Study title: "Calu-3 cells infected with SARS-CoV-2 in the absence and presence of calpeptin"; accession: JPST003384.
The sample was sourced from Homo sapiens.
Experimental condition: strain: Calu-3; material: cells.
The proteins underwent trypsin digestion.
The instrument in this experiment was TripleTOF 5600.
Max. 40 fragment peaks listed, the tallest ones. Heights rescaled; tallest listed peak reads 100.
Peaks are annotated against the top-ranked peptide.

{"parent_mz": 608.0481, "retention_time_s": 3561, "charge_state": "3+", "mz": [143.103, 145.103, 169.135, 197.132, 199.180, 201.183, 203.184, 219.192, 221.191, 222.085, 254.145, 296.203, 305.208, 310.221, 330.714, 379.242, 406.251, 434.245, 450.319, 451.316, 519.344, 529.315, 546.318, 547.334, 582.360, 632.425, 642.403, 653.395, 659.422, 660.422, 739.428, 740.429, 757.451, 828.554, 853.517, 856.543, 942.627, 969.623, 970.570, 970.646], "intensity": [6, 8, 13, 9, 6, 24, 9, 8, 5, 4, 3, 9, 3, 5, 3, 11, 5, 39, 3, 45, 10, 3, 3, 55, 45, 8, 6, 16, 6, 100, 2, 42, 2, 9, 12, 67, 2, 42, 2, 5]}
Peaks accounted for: y1+ 451.316; a2+ 519.344; b2+ 547.334; y2+ 582.360; a3+ 632.425; b3-H2O+ 642.403; y3+ 653.395; b3+ 660.422; y4+ 740.429; a5+ 828.554; y5+ 853.517; b5+ 856.543; b6+ 969.623
Proposed peptide: (itraq8)-ELLPVLISAMK(itraq8) (firm)
Mods: an iTRAQ 8-plex tag on the N-terminus and an iTRAQ 8-plex tag on K11
Elemental formula: C70[13C]14H148N18[15N]2O21S
Precursor mass error: -1.9 ppm
Bonds covered: 8 of 10
Source protein: Vinculin (VCL, P18206)
Measured neutral mass: 1821.122 Da